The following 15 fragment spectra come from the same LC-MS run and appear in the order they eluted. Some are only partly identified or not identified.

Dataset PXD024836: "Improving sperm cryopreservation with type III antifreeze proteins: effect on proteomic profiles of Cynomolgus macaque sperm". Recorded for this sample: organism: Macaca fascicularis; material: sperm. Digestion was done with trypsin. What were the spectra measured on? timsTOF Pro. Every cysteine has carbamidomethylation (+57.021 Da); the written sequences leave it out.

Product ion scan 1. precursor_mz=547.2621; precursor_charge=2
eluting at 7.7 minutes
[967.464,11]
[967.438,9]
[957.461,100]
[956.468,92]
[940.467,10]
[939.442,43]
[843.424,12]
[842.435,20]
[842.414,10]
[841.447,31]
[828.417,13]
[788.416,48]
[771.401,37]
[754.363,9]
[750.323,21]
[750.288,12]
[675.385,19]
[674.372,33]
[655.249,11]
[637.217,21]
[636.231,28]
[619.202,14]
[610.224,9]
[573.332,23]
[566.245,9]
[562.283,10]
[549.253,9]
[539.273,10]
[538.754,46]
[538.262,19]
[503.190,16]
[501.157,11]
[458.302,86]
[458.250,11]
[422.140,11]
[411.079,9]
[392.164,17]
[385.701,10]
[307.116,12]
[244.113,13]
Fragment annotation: 458.302 y4; 573.332 y5 +D; 674.372 y6 +T; 788.416 y7 +N; 956.468 y9 +D(-h2o)A; 636.231 b6; 841.447 y8-H2O; 939.442 y9-NH3; 503.190 b5-H2O; 619.202 b6-NH3; 538.262 precursor-H2O++; 538.754 precursor-NH3++
Call: HD(-h2o)ANTDLIGR (confidence 0.55); or something else (confidence 0.45)

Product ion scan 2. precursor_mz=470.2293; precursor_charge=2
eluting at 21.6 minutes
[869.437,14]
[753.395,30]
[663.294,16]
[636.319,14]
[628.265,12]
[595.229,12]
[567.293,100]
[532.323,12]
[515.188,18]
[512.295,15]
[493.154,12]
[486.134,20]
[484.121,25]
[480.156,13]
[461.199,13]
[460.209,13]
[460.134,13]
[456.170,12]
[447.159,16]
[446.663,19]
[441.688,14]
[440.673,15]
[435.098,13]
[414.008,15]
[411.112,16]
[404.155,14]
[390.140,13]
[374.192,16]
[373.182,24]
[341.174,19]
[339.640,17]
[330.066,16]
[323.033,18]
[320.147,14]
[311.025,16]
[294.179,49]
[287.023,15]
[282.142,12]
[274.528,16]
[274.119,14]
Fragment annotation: 294.179 y2 +FK; 567.293 y4 +CL; 753.395 y6 +SV; 515.188 b5-H2O; 628.265 b6-H2O
Call: EGSVCLFK (confidence 0.40); or something else (confidence 0.60)

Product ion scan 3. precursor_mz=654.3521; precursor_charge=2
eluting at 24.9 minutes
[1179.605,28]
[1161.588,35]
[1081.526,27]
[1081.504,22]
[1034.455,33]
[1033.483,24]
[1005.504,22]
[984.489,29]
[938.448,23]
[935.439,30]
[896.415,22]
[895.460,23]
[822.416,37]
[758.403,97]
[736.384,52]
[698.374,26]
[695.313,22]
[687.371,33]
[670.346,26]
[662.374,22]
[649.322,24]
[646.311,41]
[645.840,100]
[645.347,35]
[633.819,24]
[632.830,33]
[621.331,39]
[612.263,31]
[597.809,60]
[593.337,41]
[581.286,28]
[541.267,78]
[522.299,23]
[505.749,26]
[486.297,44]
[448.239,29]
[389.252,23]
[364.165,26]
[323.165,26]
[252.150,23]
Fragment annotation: 389.252 y3 +NKK; 486.297 y4 +P; 687.371 y6 +NS; 758.403 y7 +A; 895.460 y8 +H; 448.239 y8++; 505.749 y9++ +D; 1081.526 y10 +A; 541.267 y10++; 597.809 y11++ +L; 621.331 b6; 822.416 b8 +NS; 1033.483 b10 +PN; 1161.588 b11 +K; 670.346 y6-NH3; 593.337 a6; 1005.504 a10; 645.347 precursor-H2O++; 645.840 precursor-NH3++
Call: LLADHANSPNKK (confidence 0.99)
Modified residues: none | Calculated mass: 1306.6993 Da | Precursor error: -7.4 ppm | Intensity explained: 58% | Specificity: one end was not made by the enzyme

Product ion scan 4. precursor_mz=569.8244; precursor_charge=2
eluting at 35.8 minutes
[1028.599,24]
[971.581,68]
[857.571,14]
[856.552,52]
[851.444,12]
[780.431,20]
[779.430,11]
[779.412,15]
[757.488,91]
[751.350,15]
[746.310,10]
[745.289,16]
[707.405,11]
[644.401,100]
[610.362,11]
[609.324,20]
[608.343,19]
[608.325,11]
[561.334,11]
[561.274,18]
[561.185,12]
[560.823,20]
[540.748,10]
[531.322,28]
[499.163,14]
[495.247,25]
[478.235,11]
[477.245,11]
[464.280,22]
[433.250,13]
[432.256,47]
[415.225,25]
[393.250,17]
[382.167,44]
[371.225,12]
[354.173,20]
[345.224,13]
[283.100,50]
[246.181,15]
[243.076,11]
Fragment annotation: none made
Call: no peptide assigned

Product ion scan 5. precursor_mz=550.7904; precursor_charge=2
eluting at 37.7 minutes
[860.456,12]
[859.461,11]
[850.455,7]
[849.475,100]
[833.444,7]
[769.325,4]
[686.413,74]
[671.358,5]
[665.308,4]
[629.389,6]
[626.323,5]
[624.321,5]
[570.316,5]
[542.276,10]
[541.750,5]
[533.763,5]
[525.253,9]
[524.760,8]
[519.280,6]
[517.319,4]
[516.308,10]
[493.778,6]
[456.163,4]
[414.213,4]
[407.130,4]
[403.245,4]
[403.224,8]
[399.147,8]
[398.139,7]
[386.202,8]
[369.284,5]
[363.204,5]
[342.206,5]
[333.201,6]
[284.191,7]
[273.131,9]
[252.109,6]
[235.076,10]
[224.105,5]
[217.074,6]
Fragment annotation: 403.224 y3 +IDR; 516.308 y4 +L; 629.389 y5 +L; 686.413 y6 +G; 849.475 y7 +Y; 493.778 y8++ +H; 252.109 b2 +NH; 386.202 y3-NH3; 235.076 b2-NH3; 398.139 b3-NH3; 542.276 precursor-NH3++
Call: NHYGLLIDR (confidence 0.99)
Modified residues: none | Calculated mass: 1099.5774 Da | Precursor error: -10.2 ppm | Intensity explained: 59% | Specificity: one end was not made by the enzyme

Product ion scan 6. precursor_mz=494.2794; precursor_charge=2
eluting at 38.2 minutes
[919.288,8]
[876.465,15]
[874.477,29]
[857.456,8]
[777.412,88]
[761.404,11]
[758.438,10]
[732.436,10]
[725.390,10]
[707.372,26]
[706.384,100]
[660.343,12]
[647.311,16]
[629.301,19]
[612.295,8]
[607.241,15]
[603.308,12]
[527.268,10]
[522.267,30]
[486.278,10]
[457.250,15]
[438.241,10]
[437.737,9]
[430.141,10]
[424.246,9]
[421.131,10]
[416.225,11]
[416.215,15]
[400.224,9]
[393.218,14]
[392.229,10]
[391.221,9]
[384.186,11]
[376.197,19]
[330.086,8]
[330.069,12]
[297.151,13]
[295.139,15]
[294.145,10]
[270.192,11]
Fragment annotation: 393.218 y3 +AFR; 522.267 y4 +E; 706.384 y6 +AL; 777.412 y7 +A; 874.477 y8 +P; 437.737 y8++; 376.197 y3-NH3; 857.456 y8-NH3; 438.241 y8++ isotope
Call: IPAALEAFR (confidence 0.99)
Modified residues: none | Calculated mass: 986.5549 Da | Precursor error: -10.8 ppm | Intensity explained: 45% | Specificity: one end was not made by the enzyme

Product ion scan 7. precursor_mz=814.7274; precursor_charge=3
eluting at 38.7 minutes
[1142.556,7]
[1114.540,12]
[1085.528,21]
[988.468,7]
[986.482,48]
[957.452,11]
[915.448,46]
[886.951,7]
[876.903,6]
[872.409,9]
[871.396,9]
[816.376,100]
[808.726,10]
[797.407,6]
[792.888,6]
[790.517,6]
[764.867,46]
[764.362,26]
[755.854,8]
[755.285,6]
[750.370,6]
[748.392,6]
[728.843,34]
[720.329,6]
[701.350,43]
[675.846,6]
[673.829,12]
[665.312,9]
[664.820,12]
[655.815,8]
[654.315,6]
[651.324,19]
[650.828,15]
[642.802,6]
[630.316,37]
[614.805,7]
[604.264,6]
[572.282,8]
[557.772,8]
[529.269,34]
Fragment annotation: 529.269 y4; 630.316 y5 +T; 701.350 y6 +A; 816.376 y7 +D; 915.448 y8 +V; 986.482 y9 +A; 1114.540 y10 +Q; 557.772 y10++; 1085.528 b9; 1142.556 b10 +G; 664.820 b11++ +W; 728.843 b12++ +Q; 764.362 b13++ +A; 957.452 b17++; 655.815 b11-H2O++; 720.329 b12-NH3++; 755.854 b13-NH3++; 808.726 precursor-H2O+++; 604.264 int(PK(carb)GYD); 764.867 b13++ isotope
Call: RPDLPK(carb)GYDGWQAVDATPQER (confidence 0.35); or something else (confidence 0.65)

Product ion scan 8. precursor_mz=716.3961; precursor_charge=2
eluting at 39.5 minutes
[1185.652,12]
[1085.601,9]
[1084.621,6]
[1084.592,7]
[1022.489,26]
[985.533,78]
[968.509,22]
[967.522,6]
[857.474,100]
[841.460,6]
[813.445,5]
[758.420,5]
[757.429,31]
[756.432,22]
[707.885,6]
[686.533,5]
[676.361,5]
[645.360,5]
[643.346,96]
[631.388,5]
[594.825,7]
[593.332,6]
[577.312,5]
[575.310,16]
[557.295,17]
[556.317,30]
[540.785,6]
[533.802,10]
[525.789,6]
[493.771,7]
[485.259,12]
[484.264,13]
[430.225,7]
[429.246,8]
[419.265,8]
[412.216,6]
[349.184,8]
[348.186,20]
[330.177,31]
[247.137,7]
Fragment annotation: 556.317 y6; 643.346 y7 +S; 756.432 y8 +I; 857.474 y9 +T; 429.246 y9++; 985.533 y10 +Q; 1084.621 y11 +V; 1185.652 y12 +T; 593.332 y12++; 348.186 b3 +FVT; 575.310 b5 +VQ; 676.361 b6 +T; 967.522 y10-H2O; 968.509 y10-NH3; 484.264 y10-H2O++; 533.802 y11-H2O++; 330.177 b3-H2O; 557.295 b5-H2O; 707.885 precursor-NH3++; 430.225 int(TVQT)
Call: FVTVQTISGT(-h2o)GALR (confidence 0.80); or something else (confidence 0.20)

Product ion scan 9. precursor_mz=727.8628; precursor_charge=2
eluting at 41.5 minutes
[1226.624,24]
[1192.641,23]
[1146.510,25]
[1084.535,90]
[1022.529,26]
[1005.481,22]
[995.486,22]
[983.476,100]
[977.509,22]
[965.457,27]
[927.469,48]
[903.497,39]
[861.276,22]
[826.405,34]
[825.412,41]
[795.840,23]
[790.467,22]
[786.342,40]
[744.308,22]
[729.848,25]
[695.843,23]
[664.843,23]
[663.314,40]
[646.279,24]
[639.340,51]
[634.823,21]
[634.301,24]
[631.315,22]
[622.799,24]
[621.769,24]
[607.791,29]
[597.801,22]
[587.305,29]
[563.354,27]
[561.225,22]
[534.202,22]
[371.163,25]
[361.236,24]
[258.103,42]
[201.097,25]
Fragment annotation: 639.340 y5; 825.412 y6 +W; 983.476 y8 +GT; 1084.535 y9 +T; 634.301 y11-NH3++
Call: GIAETGTWTYSLR (confidence 0.55); or something else (confidence 0.45)

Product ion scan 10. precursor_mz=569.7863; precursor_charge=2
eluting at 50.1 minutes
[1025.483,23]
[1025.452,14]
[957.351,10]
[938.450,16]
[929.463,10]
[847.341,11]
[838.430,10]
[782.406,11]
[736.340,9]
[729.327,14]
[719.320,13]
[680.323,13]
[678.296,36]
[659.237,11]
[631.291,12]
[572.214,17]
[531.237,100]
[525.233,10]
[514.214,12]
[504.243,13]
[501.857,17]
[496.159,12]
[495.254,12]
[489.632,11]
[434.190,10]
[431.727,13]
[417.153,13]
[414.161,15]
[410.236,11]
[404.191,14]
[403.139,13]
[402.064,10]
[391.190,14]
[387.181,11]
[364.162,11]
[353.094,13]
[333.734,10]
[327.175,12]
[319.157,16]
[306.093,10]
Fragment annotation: 319.157 y3 +GDK; 434.190 y4 +N(deam); 531.237 y5 +P; 678.296 y6 +F; 938.450 y8 +FI; 1025.483 y9 +S; 417.153 y4-NH3; 514.214 y5-NH3; 504.243 y9-H2O++; 495.254 int(SFIF)
Call: ISFIFPN(deam)GDK (confidence 0.98)
Modified residues: deamidation on N7 | Calculated mass: 1137.5706 Da | Precursor error: -11.0 ppm | Intensity explained: 41%

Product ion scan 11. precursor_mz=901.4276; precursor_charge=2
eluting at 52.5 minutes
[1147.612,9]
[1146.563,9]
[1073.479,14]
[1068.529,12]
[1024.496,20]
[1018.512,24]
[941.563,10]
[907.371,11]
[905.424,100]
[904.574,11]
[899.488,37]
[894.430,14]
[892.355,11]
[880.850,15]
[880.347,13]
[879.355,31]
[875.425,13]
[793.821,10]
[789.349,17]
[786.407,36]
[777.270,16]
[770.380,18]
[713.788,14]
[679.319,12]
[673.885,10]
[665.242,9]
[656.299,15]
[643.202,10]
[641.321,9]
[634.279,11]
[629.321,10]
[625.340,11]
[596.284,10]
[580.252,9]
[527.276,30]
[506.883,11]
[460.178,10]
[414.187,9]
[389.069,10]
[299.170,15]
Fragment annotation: 634.279 y6; 905.424 y9 +GLT; 299.170 b3 +ALN; 527.276 b5 +VE
Call: ALNVEPDGTGLTCSLAPS (confidence 0.30); or something else (confidence 0.70)

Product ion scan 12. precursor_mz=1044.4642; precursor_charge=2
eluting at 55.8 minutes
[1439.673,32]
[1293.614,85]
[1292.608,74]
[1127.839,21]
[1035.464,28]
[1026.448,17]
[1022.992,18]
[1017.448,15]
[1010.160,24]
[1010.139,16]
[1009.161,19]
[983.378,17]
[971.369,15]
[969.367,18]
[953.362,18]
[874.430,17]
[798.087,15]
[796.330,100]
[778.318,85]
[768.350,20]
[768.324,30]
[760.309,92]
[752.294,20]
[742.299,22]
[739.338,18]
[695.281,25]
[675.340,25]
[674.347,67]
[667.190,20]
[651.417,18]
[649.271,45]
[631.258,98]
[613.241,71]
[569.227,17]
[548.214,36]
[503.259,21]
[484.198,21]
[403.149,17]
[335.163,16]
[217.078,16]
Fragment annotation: 674.347 y6; 1292.608 y12; 1439.673 y13 +F; 217.078 b2 +SE; 548.214 b5 +ETT; 796.330 b7 +TF; 778.318 b7-H2O; 1035.464 precursor-H2O++; 1293.614 y12 isotope
Call: SEETTTFPTGDFTPEIGMK (confidence 0.90)
Modified residues: none | Calculated mass: 2086.9405 Da | Precursor error: -12.8 ppm | Intensity explained: 39% | Specificity: one end was not made by the enzyme

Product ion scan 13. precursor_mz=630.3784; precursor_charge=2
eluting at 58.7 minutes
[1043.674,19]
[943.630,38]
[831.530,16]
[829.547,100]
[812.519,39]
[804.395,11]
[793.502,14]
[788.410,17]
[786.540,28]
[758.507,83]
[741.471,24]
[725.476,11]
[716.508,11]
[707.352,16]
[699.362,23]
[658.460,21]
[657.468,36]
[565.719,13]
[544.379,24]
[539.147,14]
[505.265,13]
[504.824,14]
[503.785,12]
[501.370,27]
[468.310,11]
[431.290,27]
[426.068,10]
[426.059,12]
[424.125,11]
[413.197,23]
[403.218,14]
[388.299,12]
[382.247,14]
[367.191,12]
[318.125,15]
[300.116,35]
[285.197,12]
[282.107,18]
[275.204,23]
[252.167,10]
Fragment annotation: 431.290 y3 +LK(carb)K; 544.379 y4 +L; 657.468 y5 +I; 758.507 y6 +T; 829.547 y7 +A; 1043.674 y9 +TI; 318.125 b3 +DTT; 741.471 y6-NH3; 812.519 y7-NH3; 300.116 b3-H2O; 413.197 b4-H2O
Call: DTTIATILLK(carb)K (confidence 0.40); or DTTLATILLK(carb)K (confidence 0.40); or DTTIATILLKK(carb) (confidence 0.10)

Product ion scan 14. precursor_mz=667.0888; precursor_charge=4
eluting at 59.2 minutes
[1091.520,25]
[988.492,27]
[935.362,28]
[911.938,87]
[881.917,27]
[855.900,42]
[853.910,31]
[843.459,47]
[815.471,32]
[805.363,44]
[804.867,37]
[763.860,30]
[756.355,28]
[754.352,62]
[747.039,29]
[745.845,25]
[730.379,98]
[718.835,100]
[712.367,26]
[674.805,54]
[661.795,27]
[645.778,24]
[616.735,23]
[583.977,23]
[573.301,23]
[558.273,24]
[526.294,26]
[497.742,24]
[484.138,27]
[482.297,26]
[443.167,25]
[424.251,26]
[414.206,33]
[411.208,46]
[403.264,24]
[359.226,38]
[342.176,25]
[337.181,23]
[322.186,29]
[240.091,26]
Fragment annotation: 497.742 y9++; 718.835 y14++; 754.352 y15++ +A; 804.867 y16++ +T; 911.938 y18++ +LT; 526.294 b5; 730.379 b7 +FG; 843.459 b8 +I; 674.805 y13-NH3++; 745.845 y15-NH3++; 988.492 y20-NH3++; 712.367 b7-H2O; 815.471 a8; 805.363 y16++ isotope
Call: VQGQLFGILTTAAQEGGHNDGVET(-h2o)IK (confidence 0.15); or VQGQLFGILTTAAQEGGHND(-h2o)GVETIK (confidence 0.10); or VQGQLFGILTTAAQEGGHNDGVE(-h2o)TIK (confidence 0.10); or something else (confidence 0.65)
Localization is not certain.

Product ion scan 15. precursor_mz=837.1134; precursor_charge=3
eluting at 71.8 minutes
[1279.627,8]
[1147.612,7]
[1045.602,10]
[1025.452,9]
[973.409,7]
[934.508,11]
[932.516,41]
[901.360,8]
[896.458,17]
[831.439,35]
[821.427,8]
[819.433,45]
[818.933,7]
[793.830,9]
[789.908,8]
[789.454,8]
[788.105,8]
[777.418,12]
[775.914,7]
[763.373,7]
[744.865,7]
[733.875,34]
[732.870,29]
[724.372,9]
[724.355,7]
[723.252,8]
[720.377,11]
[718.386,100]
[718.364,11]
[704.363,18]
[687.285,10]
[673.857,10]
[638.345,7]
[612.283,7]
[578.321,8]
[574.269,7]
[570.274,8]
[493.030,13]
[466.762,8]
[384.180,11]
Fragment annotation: 819.433 y7; 932.516 y8 +L; 466.762 y8++; 1045.602 y9 +L; 718.386 b7; 704.363 b13++; 732.870 b14++ +G; 724.355 b14-NH3++; 831.439 precursor-NH3+++
Call: GIALHPELFSIDNGLLTPTMKAK(carb) (confidence 0.30); or GIALHPELFSIDNGLLTPTMK(carb)AK (confidence 0.05); or something else (confidence 0.65)
Localization is not certain.